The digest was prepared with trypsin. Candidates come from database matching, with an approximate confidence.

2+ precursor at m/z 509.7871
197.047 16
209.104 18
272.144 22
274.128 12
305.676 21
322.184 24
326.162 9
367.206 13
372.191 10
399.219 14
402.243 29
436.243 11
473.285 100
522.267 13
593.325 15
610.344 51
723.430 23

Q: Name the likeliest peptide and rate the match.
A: {"(pyro)-QAILHALNR": "90%"}

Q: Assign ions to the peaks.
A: [(209.104, "HA internal"), (305.676, "y5(2+)"), (402.243, "y3"), (473.285, "y4"), (610.344, "y5"), (723.430, "y6")]

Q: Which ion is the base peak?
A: m/z 473.285 is assigned as y4, that is, the last 4 residues (ALNR), charge 1+.

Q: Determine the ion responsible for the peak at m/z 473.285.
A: The peak at m/z 473.285 comes from y4, that is, the last 4 residues (ALNR), charge 1+.